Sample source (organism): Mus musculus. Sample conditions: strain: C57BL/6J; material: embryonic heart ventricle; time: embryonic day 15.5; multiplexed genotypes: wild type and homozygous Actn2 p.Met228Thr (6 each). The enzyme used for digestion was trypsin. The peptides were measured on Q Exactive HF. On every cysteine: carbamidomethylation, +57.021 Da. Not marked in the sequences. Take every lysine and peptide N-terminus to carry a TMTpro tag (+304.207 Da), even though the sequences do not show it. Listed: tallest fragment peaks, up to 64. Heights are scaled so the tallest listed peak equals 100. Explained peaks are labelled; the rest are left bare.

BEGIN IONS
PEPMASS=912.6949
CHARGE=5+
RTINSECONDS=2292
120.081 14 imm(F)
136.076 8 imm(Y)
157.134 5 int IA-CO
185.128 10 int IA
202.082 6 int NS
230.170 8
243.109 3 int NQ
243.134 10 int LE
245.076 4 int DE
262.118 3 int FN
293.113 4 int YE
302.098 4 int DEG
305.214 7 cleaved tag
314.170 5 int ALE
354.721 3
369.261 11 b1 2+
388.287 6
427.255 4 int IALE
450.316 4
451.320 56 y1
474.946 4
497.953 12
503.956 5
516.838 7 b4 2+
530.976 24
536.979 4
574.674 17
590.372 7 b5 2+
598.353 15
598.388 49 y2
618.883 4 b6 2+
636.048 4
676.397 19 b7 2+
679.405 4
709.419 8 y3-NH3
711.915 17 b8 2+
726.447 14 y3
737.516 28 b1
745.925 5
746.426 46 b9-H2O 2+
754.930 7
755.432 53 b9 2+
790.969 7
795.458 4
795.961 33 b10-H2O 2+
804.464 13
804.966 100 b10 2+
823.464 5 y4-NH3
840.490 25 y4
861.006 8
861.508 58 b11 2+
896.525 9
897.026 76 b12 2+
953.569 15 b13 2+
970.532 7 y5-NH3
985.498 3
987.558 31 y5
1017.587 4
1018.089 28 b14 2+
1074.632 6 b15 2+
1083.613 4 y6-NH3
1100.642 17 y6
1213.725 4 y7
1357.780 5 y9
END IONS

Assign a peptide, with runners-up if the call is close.
1. KPPTFGDASVIALELLNSGYEFDEGSIIFNQFK - 99%

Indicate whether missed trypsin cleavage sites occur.
Zero missed sites.